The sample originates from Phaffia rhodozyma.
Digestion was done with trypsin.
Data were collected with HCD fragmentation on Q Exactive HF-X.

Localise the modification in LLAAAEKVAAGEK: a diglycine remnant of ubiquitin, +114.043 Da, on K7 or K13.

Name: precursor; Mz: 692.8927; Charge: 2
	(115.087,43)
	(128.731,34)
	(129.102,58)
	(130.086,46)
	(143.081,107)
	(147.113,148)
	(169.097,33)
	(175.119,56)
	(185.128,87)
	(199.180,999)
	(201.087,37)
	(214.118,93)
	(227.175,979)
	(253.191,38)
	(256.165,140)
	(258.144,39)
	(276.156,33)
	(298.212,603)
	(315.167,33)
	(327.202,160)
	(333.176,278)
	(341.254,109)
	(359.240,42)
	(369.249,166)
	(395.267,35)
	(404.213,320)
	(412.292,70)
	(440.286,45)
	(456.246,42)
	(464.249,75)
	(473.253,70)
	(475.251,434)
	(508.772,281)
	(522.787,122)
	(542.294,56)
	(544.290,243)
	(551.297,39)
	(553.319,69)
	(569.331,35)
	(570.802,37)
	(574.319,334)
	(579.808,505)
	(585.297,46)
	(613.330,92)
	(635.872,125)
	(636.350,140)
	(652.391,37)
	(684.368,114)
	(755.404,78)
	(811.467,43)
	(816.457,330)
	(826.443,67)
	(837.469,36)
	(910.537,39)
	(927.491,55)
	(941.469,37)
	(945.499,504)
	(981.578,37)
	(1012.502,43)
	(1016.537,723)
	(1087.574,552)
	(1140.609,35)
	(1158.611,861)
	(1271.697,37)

What is seen for y4 at 404.213, y5 at 475.251 and y6 at 574.319 fits K7 and does not fit K13. The modification sits at K7, so the peptide is LLAAAEK(gg)VAAGEK.

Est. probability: 99%
Interpreted peaks: 115.087 (int AA-CO), 129.102 (y1-H2O), 130.086 (y1-NH3), 143.081 (int AA), 147.113 (y1), 185.128 (int LA), 199.180 (a2), 201.087 (int AE), 214.118 (int AAA), 227.175 (b2), 256.165 (int LAA), 258.144 (y2-H2O), 276.156 (y2), 298.212 (b3), 315.167 (y3-H2O), 327.202 (int LAAA), 333.176 (y3), 341.254 (a4), 369.249 (b4), 404.213 (y4), 412.292 (a5), 440.286 (b5), 464.249 (y8-H2O 2+), 473.253 (y8 2+), 475.251 (y5), 508.772 (y9 2+), 542.294 (int AEK(gg)V), 544.290 (y10 2+), 569.331 (b6), 570.802 (y11-H2O 2+), 574.319 (y6), 579.808 (y11 2+), 636.350 (y12 2+), 811.467 (b7), 816.457 (y7), 910.537 (b8), 927.491 (y8-H2O), 945.499 (y8), 981.578 (b9), 1016.537 (y9), 1087.574 (y10), 1140.609 (y11-H2O), 1158.611 (y11), 1271.697 (y12)